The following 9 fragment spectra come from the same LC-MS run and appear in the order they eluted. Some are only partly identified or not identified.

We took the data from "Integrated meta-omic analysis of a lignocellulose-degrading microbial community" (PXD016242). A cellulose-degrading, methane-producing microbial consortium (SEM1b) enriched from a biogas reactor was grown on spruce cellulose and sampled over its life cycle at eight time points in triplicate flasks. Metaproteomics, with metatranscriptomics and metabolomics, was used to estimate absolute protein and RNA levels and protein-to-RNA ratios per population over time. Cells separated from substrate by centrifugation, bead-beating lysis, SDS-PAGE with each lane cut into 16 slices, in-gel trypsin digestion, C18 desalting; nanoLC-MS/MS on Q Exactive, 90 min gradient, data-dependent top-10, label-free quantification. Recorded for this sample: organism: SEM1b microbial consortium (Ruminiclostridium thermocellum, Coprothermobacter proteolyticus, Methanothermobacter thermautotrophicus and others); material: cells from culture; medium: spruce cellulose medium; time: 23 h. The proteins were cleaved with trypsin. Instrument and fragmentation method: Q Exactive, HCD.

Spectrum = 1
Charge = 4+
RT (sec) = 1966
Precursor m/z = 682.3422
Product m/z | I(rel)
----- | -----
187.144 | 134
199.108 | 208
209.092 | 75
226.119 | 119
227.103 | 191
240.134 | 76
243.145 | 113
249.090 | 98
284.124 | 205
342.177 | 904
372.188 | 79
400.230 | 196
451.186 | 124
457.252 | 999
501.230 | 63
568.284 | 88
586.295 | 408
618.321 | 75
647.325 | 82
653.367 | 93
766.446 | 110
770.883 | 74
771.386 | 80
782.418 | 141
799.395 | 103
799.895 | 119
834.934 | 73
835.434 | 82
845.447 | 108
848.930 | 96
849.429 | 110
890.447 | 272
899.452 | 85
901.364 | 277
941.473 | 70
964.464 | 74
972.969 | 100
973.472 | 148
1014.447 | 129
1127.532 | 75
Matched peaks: 199.108 = int(PE-CO), 209.092 = int(PE-H2O), 226.119 = b(2)-NH3, 227.103 = int(PE), 243.145 = b(2), 249.090 = int(TM[+15.9949]), 284.124 = int(PEG), 342.177 = y(7) 2+, 372.188 = b(3), 400.230 = y(4), 451.186 = b(8) 2+, 457.252 = y(5), 501.230 = b(4), 568.284 = y(6)-H2O, 586.295 = y(6), 770.883 = b(13) 2+, 771.386 = b(13) 2+ isotope, 782.418 = y(8), 799.395 = b(14) 2+, 799.895 = b(14) 2+ isotope, 848.930 = b(15) 2+, 849.429 = b(15) 2+ isotope, 890.447 = b(16)-H2O 2+, 899.452 = b(16) 2+, 901.364 = b(8), 964.464 = b(17)-NH3 2+, 972.969 = b(17) 2+, 973.472 = b(17) 2+ isotope, 1014.447 = b(9), 1127.532 = b(10)
Top hit: NKEENGNDLIDK[+57.0215]IGVTM[+15.9949]VPEGPAGR
Confidence: 0.60
Alternative assignments: NKEENGNDLID[+57.0215]KIGVTM[+15.9949]VPEGPAGR, 0.10; other, 0.30
The fragments leave the site open.

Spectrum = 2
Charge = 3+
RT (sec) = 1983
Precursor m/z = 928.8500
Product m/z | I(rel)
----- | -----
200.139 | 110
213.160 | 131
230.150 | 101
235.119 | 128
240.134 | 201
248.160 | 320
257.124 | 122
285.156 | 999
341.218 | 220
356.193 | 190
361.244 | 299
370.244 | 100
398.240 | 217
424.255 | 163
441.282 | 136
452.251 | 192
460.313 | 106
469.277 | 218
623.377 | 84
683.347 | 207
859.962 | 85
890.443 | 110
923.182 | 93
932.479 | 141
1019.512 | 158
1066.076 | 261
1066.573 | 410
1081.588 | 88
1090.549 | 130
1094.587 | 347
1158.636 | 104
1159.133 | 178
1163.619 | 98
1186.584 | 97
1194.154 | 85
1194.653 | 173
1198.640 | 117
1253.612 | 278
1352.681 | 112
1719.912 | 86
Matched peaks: 200.139 = int(AK), 213.160 = int(VL), 230.150 = y(2)-H2O, 235.119 = int(PH), 248.160 = y(2), 285.156 = b(3), 341.218 = int(QVL), 361.244 = y(3), 370.244 = a(4), 398.240 = b(4), 441.282 = a(5), 452.251 = b(5)-NH3, 460.313 = y(4), 469.277 = b(5), 623.377 = y(5), 859.962 = y(14) 2+, 923.182 = precursor-NH3 3+, 1081.588 = b(20) 2+, 1094.587 = y(19) 2+, 1158.636 = y(20) 2+, 1159.133 = y(20) 2+ isotope, 1194.154 = y(21) 2+, 1194.653 = y(21) 2+ isotope, 1198.640 = y(10)
Top hit: GQVLAKPGTITPHTK[+57.0215]FEAEVYVLTK
Confidence: 0.20
Alternative assignments: GQVLAKPGTITPH[+57.0215]TKFEAEVYVLTK, 0.20; other, 0.60
The fragments leave the site open.

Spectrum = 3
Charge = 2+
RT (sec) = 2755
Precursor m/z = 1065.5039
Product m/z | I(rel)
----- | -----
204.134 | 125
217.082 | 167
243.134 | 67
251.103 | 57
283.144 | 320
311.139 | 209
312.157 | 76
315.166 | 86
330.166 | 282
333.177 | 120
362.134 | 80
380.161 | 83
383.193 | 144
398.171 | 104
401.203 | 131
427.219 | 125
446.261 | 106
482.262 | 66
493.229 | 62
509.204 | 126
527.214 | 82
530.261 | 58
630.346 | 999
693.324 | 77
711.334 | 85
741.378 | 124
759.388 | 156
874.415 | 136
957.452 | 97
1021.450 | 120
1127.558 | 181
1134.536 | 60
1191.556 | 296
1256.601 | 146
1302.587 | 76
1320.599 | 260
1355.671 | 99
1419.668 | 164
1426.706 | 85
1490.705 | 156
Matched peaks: 204.134 = y(1), 217.082 = int(SE), 243.134 = int(EL), 251.103 = int(YS), 283.144 = a(2), 311.139 = b(2), 312.157 = int(SEL-H2O), 315.166 = y(2)-H2O, 330.166 = int(SEL), 333.177 = y(2), 380.161 = b(3)-H2O, 398.171 = b(3), 401.203 = int(SELA), 427.219 = int(EPSL), 446.261 = y(3), 493.229 = int(YSEL), 509.204 = b(4)-H2O, 527.214 = b(4), 630.346 = y(5), 693.324 = b(6)-H2O, 711.334 = b(6), 741.378 = y(6)-H2O, 759.388 = y(6), 874.415 = y(7), 957.452 = y(8)-CH4SO, 1021.450 = y(8), 1127.558 = y(10)-CH4SO, 1134.536 = y(9), 1191.556 = y(10), 1256.601 = y(11)-CH4SO, 1302.587 = y(11)-H2O, 1320.599 = y(11), 1355.671 = y(12)-CH4SO, 1419.668 = y(12), 1426.706 = y(13)-CH4SO, 1490.705 = y(13)
Top hit: FYSELAVEGLM[+15.9949]DEPSLEK[+57.0215]
Confidence: 0.70
Alternative assignments: other, 0.30

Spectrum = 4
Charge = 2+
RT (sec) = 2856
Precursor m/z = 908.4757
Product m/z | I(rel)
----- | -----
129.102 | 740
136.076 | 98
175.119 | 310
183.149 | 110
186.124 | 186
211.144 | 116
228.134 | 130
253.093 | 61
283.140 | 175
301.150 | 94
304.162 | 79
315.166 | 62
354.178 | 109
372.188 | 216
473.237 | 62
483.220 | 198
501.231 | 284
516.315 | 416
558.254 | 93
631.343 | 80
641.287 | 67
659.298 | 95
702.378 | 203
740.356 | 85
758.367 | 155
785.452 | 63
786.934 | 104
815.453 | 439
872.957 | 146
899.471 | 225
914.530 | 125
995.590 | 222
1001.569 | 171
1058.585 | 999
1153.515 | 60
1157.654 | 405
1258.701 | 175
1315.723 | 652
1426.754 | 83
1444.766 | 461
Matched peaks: 175.119 = y(1), 186.124 = int(GK), 301.150 = int(N[+0.9840]GK), 304.162 = y(2), 315.166 = int(GKE), 354.178 = b(4)-H2O, 372.188 = b(4), 473.237 = a(5), 483.220 = b(5)-H2O, 501.231 = b(5), 516.315 = y(4), 558.254 = b(6), 631.343 = y(5), 641.287 = b(7)-H2O, 659.298 = b(7), 702.378 = y(6), 740.356 = b(8)-H2O, 758.367 = b(8), 786.934 = y(15) 2+, 872.957 = y(17) 2+, 899.471 = precursor-H2O 2+, 914.530 = y(8), 1001.569 = y(9), 1058.585 = y(10), 1157.654 = y(11), 1258.701 = y(12), 1315.723 = y(13), 1426.754 = y(14)-H2O, 1444.766 = y(14)
Top hit: AN[+0.9840]GKEGTVGSVIADLVER
Confidence: 0.98
Alternative assignments: none
Formula: C76H130N22O29 | Share of listed intensity explained: 74% | Source protein: Methyl-coenzyme M reductase I subunit beta (mcrB, O27236)

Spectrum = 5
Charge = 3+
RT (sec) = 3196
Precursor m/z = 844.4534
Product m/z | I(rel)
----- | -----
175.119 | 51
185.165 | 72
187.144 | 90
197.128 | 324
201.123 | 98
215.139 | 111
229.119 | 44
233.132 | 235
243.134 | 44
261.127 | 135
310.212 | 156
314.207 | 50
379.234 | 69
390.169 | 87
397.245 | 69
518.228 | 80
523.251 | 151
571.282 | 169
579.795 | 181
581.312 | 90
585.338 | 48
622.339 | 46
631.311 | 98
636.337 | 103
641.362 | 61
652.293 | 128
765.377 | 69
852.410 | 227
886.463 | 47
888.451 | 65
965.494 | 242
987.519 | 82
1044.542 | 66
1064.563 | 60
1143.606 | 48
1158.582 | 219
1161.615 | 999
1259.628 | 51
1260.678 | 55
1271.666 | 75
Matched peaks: 197.128 = b(2)-CH4SO, 201.123 = int(IS), 215.139 = int(IE-CO), 229.119 = int(EV), 233.132 = a(2), 243.134 = int(IE), 261.127 = b(2), 310.212 = int(IVP), 314.207 = int(ISI), 390.169 = b(3), 397.245 = int(PVIS), 518.228 = b(4), 523.251 = y(4), 571.282 = b(10)-NH3 2+, 579.795 = b(10) 2+, 581.312 = y(10) 2+, 631.311 = b(5), 636.337 = b(11) 2+, 652.293 = y(5), 765.377 = y(6), 852.410 = y(7), 888.451 = b(7), 965.494 = y(8), 987.519 = b(8), 1044.542 = b(9), 1064.563 = y(9), 1143.606 = y(10)-H2O, 1158.582 = b(10), 1161.615 = y(10), 1260.678 = y(11), 1271.666 = b(11)
Top hit: M[+15.9949]IEQLKEVGNIVPVISIEGW[+3.9949]EK
Confidence: 0.85
Alternative assignments: other, 0.15
Formula: C113H187N27O36S | Share of listed intensity explained: 90% | Source protein: Fe-S oxidoreductase (COPRO5265_1239, B5Y9U8)

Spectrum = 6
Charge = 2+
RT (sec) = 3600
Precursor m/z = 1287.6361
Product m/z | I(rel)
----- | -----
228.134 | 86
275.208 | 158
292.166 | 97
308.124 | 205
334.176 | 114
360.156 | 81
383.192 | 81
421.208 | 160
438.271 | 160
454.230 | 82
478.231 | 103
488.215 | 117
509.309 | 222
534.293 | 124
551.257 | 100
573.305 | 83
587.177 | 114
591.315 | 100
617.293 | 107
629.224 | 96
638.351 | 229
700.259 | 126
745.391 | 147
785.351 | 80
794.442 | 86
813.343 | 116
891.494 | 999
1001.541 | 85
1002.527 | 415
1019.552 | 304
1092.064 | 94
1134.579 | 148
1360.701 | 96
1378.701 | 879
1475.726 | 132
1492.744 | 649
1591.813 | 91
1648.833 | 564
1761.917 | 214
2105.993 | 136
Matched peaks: 275.208 = y(2), 292.166 = int(YK), 308.124 = int(SGY), 334.176 = int(GYL), 360.156 = int(PFD), 383.192 = int(PGVE), 421.208 = int(ISGY), 438.271 = y(3), 454.230 = int(PGVEA), 488.215 = int(PFDQ), 509.309 = y(4), 617.293 = int(PGVEAY), 638.351 = y(5), 700.259 = b(7), 785.351 = a(8), 794.442 = y(7), 813.343 = b(8), 891.494 = y(8), 1001.541 = y(9)-H2O, 1002.527 = y(9)-NH3, 1019.552 = y(9), 1134.579 = y(10), 1360.701 = y(12)-H2O, 1378.701 = y(12), 1475.726 = y(13)-NH3, 1492.744 = y(13), 1591.813 = y(14), 1648.833 = y(15), 1761.917 = y(16)
Top hit: AC[+47.9847]GISGYLLGVNPFDQPGVEAYKK
Confidence: 0.80
Alternative assignments: other, 0.20

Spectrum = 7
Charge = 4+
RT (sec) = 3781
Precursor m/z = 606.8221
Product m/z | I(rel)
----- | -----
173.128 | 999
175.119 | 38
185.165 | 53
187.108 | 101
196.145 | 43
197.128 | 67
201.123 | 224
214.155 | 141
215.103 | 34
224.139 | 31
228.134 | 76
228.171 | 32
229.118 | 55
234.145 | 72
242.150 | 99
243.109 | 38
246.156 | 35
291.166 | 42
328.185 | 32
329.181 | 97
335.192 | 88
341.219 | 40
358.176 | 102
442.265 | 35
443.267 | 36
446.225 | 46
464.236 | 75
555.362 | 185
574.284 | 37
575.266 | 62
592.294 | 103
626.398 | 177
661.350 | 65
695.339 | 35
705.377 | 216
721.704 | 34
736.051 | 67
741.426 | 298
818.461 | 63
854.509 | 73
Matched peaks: 173.128 = a(2), 187.108 = int(DV-CO), 201.123 = b(2), 214.155 = int(QI-CO), 215.103 = int(DV), 228.134 = int(VQ), 228.171 = int(VK), 234.145 = y(2), 242.150 = int(QI), 243.109 = int(NQ), 329.181 = b(3), 335.192 = y(3), 341.219 = int(VQI), 442.265 = b(4), 446.225 = y(4)-H2O, 464.236 = y(4), 574.284 = y(5)-H2O, 575.266 = y(5)-NH3, 592.294 = y(5), 705.377 = y(6), 818.461 = y(7)
Top hit: TVQIVKDVESQINQILQETSK with an aluminium ion in place of three protons (+23.958 Da); the site is not settled
Confidence: 0.40
Alternative assignments: other, 0.60

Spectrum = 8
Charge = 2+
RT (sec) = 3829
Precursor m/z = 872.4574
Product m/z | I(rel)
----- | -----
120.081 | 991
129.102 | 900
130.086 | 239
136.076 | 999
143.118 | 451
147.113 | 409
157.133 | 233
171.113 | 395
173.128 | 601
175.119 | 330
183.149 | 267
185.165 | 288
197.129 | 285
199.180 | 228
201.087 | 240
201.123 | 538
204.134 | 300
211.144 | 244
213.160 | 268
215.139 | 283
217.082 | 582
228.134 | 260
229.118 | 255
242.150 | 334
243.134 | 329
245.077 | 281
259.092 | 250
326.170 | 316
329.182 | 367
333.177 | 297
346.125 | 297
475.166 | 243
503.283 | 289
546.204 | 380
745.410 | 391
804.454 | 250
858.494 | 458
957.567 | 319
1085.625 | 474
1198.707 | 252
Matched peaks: 129.102 = y(1)-H2O, 130.086 = y(1)-NH3, 147.113 = y(1), 217.082 = b(2), 333.177 = y(2), 346.125 = b(3), 475.166 = b(4), 503.283 = y(4), 546.204 = b(5), 745.410 = y(6), 858.494 = y(7), 957.567 = y(8), 1085.625 = y(9), 1198.707 = y(10)
Top hit: TDEEAIQVILEAVE[+57.0215]K
Confidence: 0.75
Alternative assignments: other, 0.25

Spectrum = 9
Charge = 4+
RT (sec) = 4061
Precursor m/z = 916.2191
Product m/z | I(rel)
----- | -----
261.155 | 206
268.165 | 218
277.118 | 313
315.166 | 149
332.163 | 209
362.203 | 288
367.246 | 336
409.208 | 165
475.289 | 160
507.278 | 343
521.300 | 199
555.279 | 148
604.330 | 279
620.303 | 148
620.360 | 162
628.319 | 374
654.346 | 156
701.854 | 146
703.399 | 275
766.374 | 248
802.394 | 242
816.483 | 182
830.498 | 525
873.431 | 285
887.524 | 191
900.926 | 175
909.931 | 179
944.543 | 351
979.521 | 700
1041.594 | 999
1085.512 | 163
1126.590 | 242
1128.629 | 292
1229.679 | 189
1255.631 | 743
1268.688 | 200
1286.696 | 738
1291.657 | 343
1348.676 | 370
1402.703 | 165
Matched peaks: -
Top hit: unassigned